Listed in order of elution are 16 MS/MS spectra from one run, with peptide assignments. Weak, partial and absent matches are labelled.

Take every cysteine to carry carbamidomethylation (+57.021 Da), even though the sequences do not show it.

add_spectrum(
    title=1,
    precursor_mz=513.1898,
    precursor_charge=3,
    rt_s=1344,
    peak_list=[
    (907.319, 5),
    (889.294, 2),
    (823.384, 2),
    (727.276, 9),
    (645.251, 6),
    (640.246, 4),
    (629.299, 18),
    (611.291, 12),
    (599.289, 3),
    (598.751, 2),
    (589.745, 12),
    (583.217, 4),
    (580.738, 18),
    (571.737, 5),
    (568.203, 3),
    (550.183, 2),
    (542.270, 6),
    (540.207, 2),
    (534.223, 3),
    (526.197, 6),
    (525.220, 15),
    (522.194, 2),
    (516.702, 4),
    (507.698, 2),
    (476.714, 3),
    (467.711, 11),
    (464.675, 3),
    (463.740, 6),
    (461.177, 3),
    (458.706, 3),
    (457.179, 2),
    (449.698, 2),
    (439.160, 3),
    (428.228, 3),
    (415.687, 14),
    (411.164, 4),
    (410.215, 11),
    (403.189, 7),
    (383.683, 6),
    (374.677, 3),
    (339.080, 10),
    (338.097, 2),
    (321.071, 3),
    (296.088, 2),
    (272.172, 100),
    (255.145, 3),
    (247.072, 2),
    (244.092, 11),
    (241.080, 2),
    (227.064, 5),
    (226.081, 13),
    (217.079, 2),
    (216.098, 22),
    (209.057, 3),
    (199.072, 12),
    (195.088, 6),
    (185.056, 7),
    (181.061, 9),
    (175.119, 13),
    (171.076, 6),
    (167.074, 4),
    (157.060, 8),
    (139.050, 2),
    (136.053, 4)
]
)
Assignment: NEEDEGHSNSS[Phospho]PR
ID confidence: 90%
Also possible: NEEDEGHSNS[Phospho]SPR (confidence 5%)
Modified residues: phosphorylation on S11 | Taxon: Homo sapiens | Precursor neutral mass: 1536.548 Da
Peak identities (best match): 272.172 is y_2, 216.098 is a_2, 629.299 is y_6-H3PO4, 175.119 is y_1, 226.081 is b_2-H2O, 244.092 is b_2, 727.276 is y_6, 195.088 is int(GH), 542.270 is y_5-H3PO4, 383.683 is y_7-H3PO4^2+, 526.197 is y_4, 227.064 is b_2-NH3, 411.164 is int(EGHS), 583.217 is y_10^2+, 640.246 is y_5, 516.702 is y_9-H2O^2+, 461.177 is y_8^2+, 439.160 is int(DEGH), 428.228 is y_4-H3PO4, 534.223 is y_10-H3PO4^2+, 476.714 is y_9-H3PO4^2+, 255.145 is y_2-NH3, 598.751 is y_11-H3PO4^2+, 823.384 is y_8-H3PO4

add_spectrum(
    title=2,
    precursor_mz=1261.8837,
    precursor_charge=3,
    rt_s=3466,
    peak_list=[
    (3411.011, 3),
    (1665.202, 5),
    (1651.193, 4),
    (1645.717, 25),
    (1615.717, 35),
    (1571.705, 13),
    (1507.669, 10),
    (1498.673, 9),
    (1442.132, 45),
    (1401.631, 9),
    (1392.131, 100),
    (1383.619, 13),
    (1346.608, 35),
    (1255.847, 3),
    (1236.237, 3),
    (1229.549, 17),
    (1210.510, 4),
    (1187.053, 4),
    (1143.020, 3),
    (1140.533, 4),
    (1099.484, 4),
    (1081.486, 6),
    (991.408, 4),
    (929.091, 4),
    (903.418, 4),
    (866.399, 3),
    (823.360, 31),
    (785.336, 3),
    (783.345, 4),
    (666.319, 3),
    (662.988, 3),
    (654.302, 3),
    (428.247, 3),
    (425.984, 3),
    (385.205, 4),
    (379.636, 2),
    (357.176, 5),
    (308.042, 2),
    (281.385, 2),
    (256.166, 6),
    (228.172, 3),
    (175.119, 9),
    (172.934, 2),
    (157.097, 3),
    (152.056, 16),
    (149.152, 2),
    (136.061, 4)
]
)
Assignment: VGVEASEET[Phospho]PQTSSSSARPGTPSDHQSQEASQFER
ID confidence: 40%
Also possible: VGVEASEETPQTSSSSARPGT[Phospho]PSDHQSQEASQFER (confidence 15%); VGVEASEETPQTSS[Phospho]SSARPGTPSDHQSQEASQFER (confidence 10%); VGVEASEETPQTS[Phospho]SSSARPGTPSDHQSQEASQFER (confidence 5%)
Precursor neutral mass: 3782.629 Da
Peak identities (best match): 1615.717 is y_30-H3PO4^2+, 1346.608 is y_11, 823.360 is y_14^2+, 1645.717 is y_14, 1229.549 is y_23-H2O^2+, 1507.669 is y_28-H3PO4^2+, 175.119 is y_1, 1401.631 is y_26^2+, 1081.486 is y_9, 256.166 is b_3, 357.176 is int(GVEA), 1210.510 is b_24-H2O^2+, 783.345 is b_8-H2O, 385.205 is b_4, 1099.484 is y_20-NH3^2+, 654.302 is b_7-H2O, 157.097 is b_2, 1143.020 is y_21-NH3^2+, 666.319 is y_5, 866.399 is y_7, 228.172 is a_3

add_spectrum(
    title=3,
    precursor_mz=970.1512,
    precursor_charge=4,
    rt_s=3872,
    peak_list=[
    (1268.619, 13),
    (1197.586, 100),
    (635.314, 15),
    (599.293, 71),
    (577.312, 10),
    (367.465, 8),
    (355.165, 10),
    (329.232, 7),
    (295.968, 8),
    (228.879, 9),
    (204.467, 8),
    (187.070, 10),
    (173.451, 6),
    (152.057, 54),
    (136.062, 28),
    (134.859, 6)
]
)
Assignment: GEEDSENESTHSGNNAVS[Phospho]ENEAELAPNASNHMAVTR
ID confidence: 15%
Also possible: GEEDSENES[Phospho]THSGNNAVSENEAELAPNASNHMAVTR (confidence 10%); GEEDSENESTHS[Phospho]GNNAVSENEAELAPNASNHMAVTR (confidence 10%); GEEDS[Phospho]ENESTHSGNNAVSENEAELAPNASNHMAVTR (confidence 10%)
Precursor neutral mass: 3876.576 Da
Peak identities (best match): 1197.586 is y_11, 599.293 is y_11^2+, 1268.619 is y_12, 577.312 is y_5, 187.070 is b_2

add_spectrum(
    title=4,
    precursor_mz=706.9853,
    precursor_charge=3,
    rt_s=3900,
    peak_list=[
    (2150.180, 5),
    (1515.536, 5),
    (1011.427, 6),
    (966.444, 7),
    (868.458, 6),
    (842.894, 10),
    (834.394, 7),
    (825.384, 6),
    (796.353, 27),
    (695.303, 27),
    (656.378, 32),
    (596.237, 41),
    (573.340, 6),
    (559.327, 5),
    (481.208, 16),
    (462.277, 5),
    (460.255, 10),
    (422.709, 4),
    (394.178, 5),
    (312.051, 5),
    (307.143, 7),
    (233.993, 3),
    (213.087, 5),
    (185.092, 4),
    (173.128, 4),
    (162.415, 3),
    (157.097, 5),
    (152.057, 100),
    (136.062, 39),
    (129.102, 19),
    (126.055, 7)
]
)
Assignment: AAPPPPALT[Phospho]PDSQTVDSSCK
ID confidence: 85%
Also possible: AAPPPPALTPDS[Phospho]QTVDSSCK (confidence 5%)
Modified residues: phosphorylation on T9 | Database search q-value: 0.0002 | Taxon: Homo sapiens | Precursor neutral mass: 2117.934 Da
Peak identities (best match): 596.237 is y_5, 695.303 is y_6, 796.353 is y_7, 129.102 is y_1-H2O, 481.208 is y_4, 842.894 is y_16-H3PO4^2+, 460.255 is int(PPPPA), 307.143 is y_2, 573.340 is int(PPPPAL), 394.178 is y_3

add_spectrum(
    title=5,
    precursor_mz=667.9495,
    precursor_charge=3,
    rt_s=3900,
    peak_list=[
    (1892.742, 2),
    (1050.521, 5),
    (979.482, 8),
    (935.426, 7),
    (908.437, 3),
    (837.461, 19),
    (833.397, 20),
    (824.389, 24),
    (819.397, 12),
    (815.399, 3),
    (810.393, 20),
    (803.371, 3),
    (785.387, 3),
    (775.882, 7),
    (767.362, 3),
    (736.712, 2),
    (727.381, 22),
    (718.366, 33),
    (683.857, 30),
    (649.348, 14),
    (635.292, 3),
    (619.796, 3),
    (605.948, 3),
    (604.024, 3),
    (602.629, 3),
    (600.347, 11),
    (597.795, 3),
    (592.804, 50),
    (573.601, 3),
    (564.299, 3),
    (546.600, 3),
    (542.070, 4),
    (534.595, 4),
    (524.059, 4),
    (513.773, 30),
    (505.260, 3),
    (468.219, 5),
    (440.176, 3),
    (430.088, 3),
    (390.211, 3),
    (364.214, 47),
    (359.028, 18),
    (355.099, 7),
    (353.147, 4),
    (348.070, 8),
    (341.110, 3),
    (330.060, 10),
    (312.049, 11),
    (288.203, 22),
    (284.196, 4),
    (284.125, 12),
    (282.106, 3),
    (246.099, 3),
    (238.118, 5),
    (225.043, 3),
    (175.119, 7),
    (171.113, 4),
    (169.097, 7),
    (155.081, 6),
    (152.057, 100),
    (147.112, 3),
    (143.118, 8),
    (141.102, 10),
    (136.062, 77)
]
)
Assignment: APS[Phospho]DSS[Phospho]LGTPSDGRPELR
ID confidence: 80%
Also possible: APSDS[Phospho]S[Phospho]LGTPSDGRPELR (confidence 20%)
Taxon: Homo sapiens | Precursor neutral mass: 2000.827 Da
Peak identities (best match): 592.804 is y_11^2+, 364.214 is y_6^2+, 683.857 is y_13-H3PO4^2+, 513.773 is y_9^2+, 288.203 is y_2, 649.348 is y_12^2+, 141.102 is a_2, 169.097 is b_2, 175.119 is y_1, 238.118 is b_3-H3PO4, 353.147 is b_4-H3PO4, 440.176 is b_5-H3PO4, 767.362 is y_14-H2O^2+, 635.292 is precursor-H3PO4^3+, 564.299 is y_10^2+, 505.260 is y_9-NH3^2+

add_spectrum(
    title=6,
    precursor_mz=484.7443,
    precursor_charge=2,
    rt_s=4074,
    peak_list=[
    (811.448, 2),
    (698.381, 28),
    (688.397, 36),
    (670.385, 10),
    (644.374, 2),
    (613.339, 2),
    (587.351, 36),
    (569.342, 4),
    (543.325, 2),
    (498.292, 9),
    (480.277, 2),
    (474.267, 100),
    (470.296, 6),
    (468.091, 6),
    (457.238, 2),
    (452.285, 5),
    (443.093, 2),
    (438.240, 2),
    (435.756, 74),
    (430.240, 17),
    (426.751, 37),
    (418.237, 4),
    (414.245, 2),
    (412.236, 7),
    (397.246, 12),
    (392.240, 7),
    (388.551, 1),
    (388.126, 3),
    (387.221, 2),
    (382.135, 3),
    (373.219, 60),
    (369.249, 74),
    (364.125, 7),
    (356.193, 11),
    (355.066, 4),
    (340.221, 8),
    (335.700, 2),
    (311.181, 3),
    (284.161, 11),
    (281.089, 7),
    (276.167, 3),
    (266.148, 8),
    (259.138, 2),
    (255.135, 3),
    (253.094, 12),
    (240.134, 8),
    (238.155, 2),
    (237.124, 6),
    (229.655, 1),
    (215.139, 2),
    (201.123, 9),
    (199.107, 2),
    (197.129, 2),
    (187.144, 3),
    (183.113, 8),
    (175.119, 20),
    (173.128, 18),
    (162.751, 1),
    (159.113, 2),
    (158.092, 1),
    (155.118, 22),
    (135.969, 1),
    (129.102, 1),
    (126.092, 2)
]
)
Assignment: S[Phospho]LTLTPTR
ID confidence: 99%
Modified residues: phosphorylation on S1 | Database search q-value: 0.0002 | Taxon: Homo sapiens | Precursor neutral mass: 967.474 Da
Peak identities: 474.267 is y_4, 435.756 is precursor-H3PO4^2+, 373.219 is y_3, 688.397 is y_6, 587.351 is y_5, 175.119 is y_1, 253.094 is a_2, 397.246 is b_4-H3PO4, 284.161 is b_3-H3PO4, 356.193 is y_3-NH3, 670.385 is y_6-H2O, 498.292 is b_5-H3PO4, 183.113 is b_2-H3PO4, 392.240 is y_7-H2O^2+, 364.125 is b_3-H2O, 281.089 is b_2, 569.342 is y_5-H2O, 276.167 is y_2, 382.135 is b_3, 187.144 is int(LT-CO), 335.700 is y_6-H2O^2+, 197.129 is int(LT-H2O), 199.107 is int(TP), 457.238 is y_4-NH3, 215.139 is int(LT), 259.138 is y_2-NH3, 158.092 is y_1-NH3

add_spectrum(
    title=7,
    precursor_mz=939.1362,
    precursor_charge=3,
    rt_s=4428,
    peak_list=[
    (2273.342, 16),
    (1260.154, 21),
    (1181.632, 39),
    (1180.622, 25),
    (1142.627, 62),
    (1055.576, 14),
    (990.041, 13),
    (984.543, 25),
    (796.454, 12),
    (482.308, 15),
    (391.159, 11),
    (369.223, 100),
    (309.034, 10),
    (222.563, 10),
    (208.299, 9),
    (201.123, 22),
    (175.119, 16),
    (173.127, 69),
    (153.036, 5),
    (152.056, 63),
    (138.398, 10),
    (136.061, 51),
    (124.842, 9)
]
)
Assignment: TVSSPPTS[Phospho]PRPGSAATVSASTSNIIPPR
ID confidence: 40%
Also possible: TVSS[Phospho]PPTSPRPGSAATVSASTSNIIPPR (confidence 35%); TVS[Phospho]SPPTSPRPGSAATVSASTSNIIPPR (confidence 10%)
Taxon: Homo sapiens | Precursor neutral mass: 2814.387 Da
Peak identities (best match): 369.223 is y_3, 173.127 is a_2, 1142.627 is y_11, 984.543 is y_9, 201.123 is b_2, 175.119 is y_1, 482.308 is y_4, 1055.576 is y_10, 990.041 is y_20^2+, 796.454 is y_7

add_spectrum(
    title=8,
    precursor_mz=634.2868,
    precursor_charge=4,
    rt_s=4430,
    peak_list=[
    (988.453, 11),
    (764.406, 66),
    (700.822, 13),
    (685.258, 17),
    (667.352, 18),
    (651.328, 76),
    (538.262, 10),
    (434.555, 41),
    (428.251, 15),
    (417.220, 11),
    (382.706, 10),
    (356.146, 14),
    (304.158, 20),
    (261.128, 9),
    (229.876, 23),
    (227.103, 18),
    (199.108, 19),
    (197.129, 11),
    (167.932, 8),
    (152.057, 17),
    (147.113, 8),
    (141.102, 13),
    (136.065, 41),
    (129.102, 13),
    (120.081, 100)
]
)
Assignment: APVPSTCSSTFPEELS[Phospho]PPSHQAK
ID confidence: 90%
Modified residues: phosphorylation on S16 | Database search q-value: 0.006 | Taxon: Homo sapiens | Precursor neutral mass: 2533.118 Da
Peak identities: 120.081 is F immonium, 651.328 is y_12-H3PO4^2+, 764.406 is y_7, 199.108 is int(PE-CO), 227.103 is int(PE), 667.352 is y_6, 356.146 is int(PEE), 129.102 is y_1-H2O, 141.102 is a_2, 197.129 is int(PV), 417.220 is y_8-H3PO4^2+, 382.706 is y_7^2+, 147.113 is y_1

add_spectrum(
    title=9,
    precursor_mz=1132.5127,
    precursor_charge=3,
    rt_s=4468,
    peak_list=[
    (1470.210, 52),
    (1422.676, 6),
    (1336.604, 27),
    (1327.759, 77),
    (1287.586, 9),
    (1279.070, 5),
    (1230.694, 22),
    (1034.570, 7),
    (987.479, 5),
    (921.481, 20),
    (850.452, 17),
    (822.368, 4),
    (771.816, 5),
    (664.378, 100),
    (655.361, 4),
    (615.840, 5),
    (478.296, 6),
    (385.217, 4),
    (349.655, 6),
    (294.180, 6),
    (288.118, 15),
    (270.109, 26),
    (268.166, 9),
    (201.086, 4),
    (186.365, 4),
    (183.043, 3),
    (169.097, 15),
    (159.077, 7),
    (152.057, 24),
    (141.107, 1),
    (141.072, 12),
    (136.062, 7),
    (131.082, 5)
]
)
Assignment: GTEAPAVVT[Phospho]EEEDDDEETAPPVIAPRPDHTK
ID confidence: 55%
Also possible: GTEAPAVVTEEEDDDEET[Phospho]APPVIAPRPDHTK (confidence 35%)
Taxon: Homo sapiens | Precursor neutral mass: 3394.516 Da
Peak identities (best match): 664.378 is y_12^2+, 1327.759 is y_12, 1470.210 is y_27-H3PO4^2+, 1336.604 is y_24-H3PO4^2+, 270.109 is b_3-H2O, 1230.694 is y_11, 921.481 is y_8, 850.452 is y_7, 169.097 is int(AP), 288.118 is b_3, 268.166 is int(PAV), 159.077 is b_2, 1034.570 is y_9, 294.180 is int(PPV), 131.082 is a_2, 615.840 is y_11^2+, 655.361 is y_12-H2O^2+, 201.086 is int(EA), 385.217 is y_3

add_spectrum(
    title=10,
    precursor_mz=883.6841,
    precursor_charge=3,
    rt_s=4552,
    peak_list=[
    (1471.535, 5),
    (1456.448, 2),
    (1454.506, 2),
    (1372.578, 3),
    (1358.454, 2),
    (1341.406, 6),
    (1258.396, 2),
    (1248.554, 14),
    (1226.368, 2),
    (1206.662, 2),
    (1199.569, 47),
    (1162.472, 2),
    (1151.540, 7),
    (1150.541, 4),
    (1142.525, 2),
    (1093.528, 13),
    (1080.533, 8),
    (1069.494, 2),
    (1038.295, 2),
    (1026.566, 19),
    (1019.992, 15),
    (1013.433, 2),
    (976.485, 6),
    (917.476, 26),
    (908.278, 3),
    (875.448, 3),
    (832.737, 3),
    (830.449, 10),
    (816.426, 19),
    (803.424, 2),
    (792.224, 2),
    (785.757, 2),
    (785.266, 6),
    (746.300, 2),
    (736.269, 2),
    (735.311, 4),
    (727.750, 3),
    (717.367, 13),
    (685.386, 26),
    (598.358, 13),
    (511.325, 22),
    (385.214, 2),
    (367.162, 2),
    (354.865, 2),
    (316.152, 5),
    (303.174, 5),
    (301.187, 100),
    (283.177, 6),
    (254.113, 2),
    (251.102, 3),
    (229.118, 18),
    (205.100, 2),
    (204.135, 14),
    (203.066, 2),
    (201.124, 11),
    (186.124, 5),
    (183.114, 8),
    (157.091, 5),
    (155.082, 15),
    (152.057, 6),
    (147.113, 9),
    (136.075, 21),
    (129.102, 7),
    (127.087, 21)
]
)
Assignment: LDSSEMDHS[Phospho]ENEDYTMSSPLPGK
ID confidence: 60%
Also possible: LDSS[Phospho]EMDHSENEDYTMSSPLPGK (confidence 35%)
Taxon: Homo sapiens | Precursor neutral mass: 2648.030 Da
Peak identities (best match): 301.187 is y_3, 685.386 is y_7, 917.476 is y_9, 511.325 is y_5, 127.087 is int(PG-CO), 136.075 is Y immonium, 816.426 is y_8, 229.118 is b_2, 155.082 is int(PG), 204.135 is y_2, 598.358 is y_6, 201.124 is a_2, 147.113 is y_1, 1080.533 is y_10, 129.102 is y_1-H2O, 283.177 is y_3-H2O, 785.266 is b_13^2+, 316.152 is b_3, 186.124 is y_2-H2O, 1471.535 is b_13-H3PO4, 727.750 is b_12^2+, 1454.506 is b_12, 203.066 is int(DS), 736.269 is b_13-H3PO4^2+

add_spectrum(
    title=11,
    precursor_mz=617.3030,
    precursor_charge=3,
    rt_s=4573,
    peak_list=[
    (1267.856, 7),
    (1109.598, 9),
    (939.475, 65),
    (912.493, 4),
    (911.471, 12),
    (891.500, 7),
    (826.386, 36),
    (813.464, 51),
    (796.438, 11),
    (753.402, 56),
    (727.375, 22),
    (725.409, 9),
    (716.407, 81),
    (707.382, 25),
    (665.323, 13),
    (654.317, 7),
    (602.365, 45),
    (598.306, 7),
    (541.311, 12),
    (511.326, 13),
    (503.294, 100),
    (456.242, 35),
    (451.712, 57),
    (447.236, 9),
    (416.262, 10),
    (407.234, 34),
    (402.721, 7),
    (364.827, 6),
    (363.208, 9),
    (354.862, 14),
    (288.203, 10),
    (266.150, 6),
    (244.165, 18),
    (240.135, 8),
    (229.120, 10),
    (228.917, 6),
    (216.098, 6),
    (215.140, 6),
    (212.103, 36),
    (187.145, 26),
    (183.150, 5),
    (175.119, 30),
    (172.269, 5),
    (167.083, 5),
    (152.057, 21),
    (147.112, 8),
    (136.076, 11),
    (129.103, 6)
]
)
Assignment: LTQYHGGS[Phospho]LPNVSQLR
ID confidence: 90%
Also possible: LT[Phospho]QYHGGSLPNVSQLR (confidence 10%)
Modified residues: phosphorylation on S8 | Taxon: Homo sapiens | Precursor neutral mass: 1848.887 Da
Peak identities (best match): 503.294 is y_4, 716.407 is y_6, 939.475 is b_9-H3PO4, 813.464 is y_7, 602.365 is y_5, 826.386 is b_8-H3PO4, 212.103 is int(PN), 407.234 is y_7^2+, 175.119 is y_1, 187.145 is a_2, 796.438 is y_7-NH3, 136.076 is Y immonium, 288.203 is y_2, 416.262 is y_3, 1109.598 is y_11-H3PO4, 216.098 is int(SQ), 215.140 is b_2

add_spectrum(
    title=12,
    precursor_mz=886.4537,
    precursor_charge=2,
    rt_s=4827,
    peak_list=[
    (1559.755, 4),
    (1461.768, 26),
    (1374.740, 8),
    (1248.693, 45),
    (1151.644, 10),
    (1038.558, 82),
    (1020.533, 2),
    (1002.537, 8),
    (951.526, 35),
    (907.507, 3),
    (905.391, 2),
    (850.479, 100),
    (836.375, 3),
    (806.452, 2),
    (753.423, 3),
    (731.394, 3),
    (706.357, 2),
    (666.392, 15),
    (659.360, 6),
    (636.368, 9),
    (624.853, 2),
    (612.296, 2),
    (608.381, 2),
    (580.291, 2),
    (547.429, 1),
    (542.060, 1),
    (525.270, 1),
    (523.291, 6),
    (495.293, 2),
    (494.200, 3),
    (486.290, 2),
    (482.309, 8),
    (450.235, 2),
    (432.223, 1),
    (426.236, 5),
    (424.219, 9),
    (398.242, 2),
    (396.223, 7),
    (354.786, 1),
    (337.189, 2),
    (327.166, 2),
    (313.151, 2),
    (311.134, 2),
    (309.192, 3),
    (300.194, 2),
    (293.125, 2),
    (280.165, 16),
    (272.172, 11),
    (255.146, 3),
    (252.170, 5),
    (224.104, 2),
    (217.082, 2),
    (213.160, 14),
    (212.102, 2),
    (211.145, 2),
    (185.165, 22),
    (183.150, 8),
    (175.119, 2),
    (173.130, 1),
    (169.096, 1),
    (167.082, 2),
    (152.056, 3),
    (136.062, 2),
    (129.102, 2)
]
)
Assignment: IVSGS[Phospho]PISTPSPSPLPR
ID confidence: 99%
Modified residues: phosphorylation on S5 | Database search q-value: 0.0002 | Taxon: Homo sapiens | Precursor neutral mass: 1770.893 Da
Peak identities: 850.479 is y_8, 1038.558 is y_10, 1248.693 is y_12, 951.526 is y_9, 1461.768 is y_15-H3PO4, 185.165 is a_2, 666.392 is y_6, 213.160 is b_2, 272.172 is y_2, 1151.644 is y_11, 636.368 is b_7-H3PO4, 183.150 is int(PI-CO), 1374.740 is y_14-H3PO4, 482.309 is y_4, 659.360 is y_13-H3PO4^2+, 523.291 is b_6-H3PO4, 426.236 is b_5-H3PO4, 1559.755 is y_15, 255.146 is y_2-NH3, 731.394 is y_15-H3PO4^2+, 753.423 is y_7, 211.145 is int(PI), 300.194 is b_3, 175.119 is y_1, 624.853 is y_12^2+

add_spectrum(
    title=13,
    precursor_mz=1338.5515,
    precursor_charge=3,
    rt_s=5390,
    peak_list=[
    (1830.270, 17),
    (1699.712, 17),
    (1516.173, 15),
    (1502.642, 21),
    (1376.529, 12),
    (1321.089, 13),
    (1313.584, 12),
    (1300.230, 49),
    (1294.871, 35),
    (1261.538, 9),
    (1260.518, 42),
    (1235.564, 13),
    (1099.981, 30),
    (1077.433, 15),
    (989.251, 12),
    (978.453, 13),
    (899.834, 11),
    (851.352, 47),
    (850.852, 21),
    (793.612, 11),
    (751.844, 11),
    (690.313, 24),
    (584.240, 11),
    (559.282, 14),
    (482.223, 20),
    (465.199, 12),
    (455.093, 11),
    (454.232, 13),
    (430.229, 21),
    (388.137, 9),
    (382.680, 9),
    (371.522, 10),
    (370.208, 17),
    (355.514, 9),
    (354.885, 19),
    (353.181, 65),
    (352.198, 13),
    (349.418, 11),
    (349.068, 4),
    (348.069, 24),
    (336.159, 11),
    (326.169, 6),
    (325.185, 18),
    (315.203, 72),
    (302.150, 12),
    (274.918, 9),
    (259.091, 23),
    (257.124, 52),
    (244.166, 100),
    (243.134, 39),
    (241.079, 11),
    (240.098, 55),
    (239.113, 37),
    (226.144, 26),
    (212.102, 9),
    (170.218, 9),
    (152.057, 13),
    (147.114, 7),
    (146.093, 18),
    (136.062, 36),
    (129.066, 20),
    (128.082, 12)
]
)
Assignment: QQLEEEEENFSRPQIDENPLDDNS[Phospho]EEEMEDAPK
ID confidence: 90%
Modified residues: phosphorylation on S24 | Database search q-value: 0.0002 | Taxon: Homo sapiens | Precursor neutral mass: 4012.633 Da
Peak identities: 244.166 is y_2, 315.203 is y_3, 353.181 is b_3-NH3, 240.098 is b_2-NH3, 257.124 is b_2, 1260.518 is y_11-H3PO4, 243.134 is int(LE), 239.113 is b_2-H2O, 1099.981 is b_18-NH3^2+, 690.313 is y_6, 259.091 is int(EE), 850.852 is y_15-H3PO4^2+, 1502.642 is b_12-NH3, 430.229 is y_4, 482.223 is b_4-NH3, 325.185 is int(NPL), 1830.270 is y_31-H3PO4^2+, 370.208 is b_3, 1077.433 is y_9, 352.198 is b_3-H2O, 454.232 is int(PQID), 899.834 is y_15^2+, 388.137 is int(EEE), 212.102 is int(NP), 147.114 is y_1, 326.169 is int(PLD)

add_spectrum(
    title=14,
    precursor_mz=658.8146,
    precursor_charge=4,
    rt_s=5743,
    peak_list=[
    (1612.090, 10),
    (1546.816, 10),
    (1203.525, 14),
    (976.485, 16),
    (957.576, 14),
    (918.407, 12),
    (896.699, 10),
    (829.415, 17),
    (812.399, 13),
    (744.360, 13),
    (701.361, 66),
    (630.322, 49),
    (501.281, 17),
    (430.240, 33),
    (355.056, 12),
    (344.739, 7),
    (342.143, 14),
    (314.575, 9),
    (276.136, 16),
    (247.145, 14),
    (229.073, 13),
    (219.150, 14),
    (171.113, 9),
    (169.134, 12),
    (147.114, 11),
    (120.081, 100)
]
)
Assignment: S[Phospho]NSAPLIHGLSDTSPVFQAEAPSAR
ID confidence: 40%
Also possible: SNSAPLIHGLSDTS[Phospho]PVFQAEAPSAR (confidence 20%); SNS[Phospho]APLIHGLSDTSPVFQAEAPSAR (confidence 20%); SNSAPLIHGLS[Phospho]DTSPVFQAEAPSAR (confidence 5%)
Taxon: Homo sapiens | Precursor neutral mass: 2631.229 Da
Peak identities (best match): 120.081 is F immonium, 701.361 is y_7, 630.322 is y_6, 430.240 is y_4, 829.415 is y_8, 501.281 is y_5, 976.485 is y_9, 276.136 is int(FQ), 342.143 is b_4-H3PO4, 219.150 is int(VF-CO), 247.145 is int(VF), 812.399 is y_8-NH3, 171.113 is int(GL)

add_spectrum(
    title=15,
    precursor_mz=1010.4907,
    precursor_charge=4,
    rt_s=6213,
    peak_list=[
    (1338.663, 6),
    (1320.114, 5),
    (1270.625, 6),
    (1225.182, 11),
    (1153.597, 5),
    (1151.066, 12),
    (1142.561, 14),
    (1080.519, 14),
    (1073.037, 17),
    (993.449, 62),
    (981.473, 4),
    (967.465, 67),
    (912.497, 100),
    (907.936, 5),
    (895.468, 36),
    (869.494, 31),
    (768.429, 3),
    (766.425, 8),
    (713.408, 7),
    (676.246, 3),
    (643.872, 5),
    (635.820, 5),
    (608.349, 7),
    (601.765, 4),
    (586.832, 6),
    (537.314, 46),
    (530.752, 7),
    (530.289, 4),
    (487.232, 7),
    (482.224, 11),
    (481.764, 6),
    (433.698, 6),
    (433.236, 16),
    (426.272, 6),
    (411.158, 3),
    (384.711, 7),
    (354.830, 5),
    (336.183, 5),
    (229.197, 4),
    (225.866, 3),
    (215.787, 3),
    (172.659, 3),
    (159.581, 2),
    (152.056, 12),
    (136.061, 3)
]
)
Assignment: GS[Phospho]PPRPPPPPPLLGTVSS[Phospho]PSSSPTHLWTGEVSAAPPPAR
ID confidence: 65%
Also possible: GS[Phospho]PPRPPPPPPLLGTVS[Phospho]SPSSSPTHLWTGEVSAAPPPAR (confidence 10%); GS[Phospho]PPRPPPPPPLLGTVSSPSSS[Phospho]PTHLWTGEVSAAPPPAR (confidence 5%)
Precursor neutral mass: 4037.934 Da
Peak identities (best match): 537.314 is y_5, 1073.037 is y_21^2+, 433.236 is b_9-H3PO4^2+, 1151.066 is y_23-H3PO4^2+, 482.224 is b_9^2+, 766.425 is y_8, 384.711 is b_8-H3PO4^2+, 608.349 is y_6, 530.752 is b_10^2+, 586.832 is b_12-H3PO4^2+, 1338.663 is y_13, 433.698 is b_8^2+, 481.764 is b_10-H3PO4^2+, 1270.625 is b_12, 635.820 is b_12^2+, 336.183 is b_7-H3PO4^2+, 1320.114 is y_26-NH3^2+

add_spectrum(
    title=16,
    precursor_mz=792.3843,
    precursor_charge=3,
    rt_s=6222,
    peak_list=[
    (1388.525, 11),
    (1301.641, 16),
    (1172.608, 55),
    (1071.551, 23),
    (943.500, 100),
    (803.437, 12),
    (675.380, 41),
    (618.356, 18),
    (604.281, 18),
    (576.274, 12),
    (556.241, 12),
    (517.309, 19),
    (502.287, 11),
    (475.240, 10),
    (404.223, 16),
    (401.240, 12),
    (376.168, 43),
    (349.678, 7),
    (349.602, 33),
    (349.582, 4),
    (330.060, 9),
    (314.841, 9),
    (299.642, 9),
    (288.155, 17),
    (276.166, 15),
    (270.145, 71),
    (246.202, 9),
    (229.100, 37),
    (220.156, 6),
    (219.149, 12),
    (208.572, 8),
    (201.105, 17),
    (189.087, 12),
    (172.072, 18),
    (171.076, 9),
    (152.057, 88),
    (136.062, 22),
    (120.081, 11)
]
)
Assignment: STVLTPMFVETQAS[Phospho]QGTLQTR
ID confidence: 99%
Modified residues: phosphorylation on S14 | Taxon: Homo sapiens | Precursor neutral mass: 2374.131 Da
Peak identities: 943.500 is y_9-H3PO4, 270.145 is b_3-H2O, 1172.608 is y_11-H3PO4, 376.168 is int(PMF), 675.380 is y_6, 229.100 is int(PM), 1071.551 is y_10-H3PO4, 517.309 is y_4, 604.281 is int(PMFVE), 618.356 is y_5, 201.105 is int(PM-CO), 288.155 is b_3, 1301.641 is y_12-H3PO4, 404.223 is y_3, 276.166 is y_2, 189.087 is b_2, 401.240 is b_4, 803.437 is y_7, 120.081 is F immonium, 502.287 is b_5, 475.240 is int(PMFV), 171.076 is b_2-H2O

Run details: Sample species: Homo sapiens. The study asks how bone marrow adipocytes change the signalling of acute lymphoblastic leukaemia cells. Nalm-6 cells were co-cultured with 3T3-L1 adipocytes or pre-adipocytes for 24 or 72 h, then profiled by label-free phosphoproteomics. There were two biological replicates per condition, each injected twice. Recorded for this sample: strain: Nalm-6; material: leukaemia cells isolated from co-culture; health: acute lymphoblastic leukaemia; medium: RPMI 1640 with 10% FBS; extract: phosphopeptides (TiO2 enrichment). The protease here was trypsin. Recorded on Q Exactive.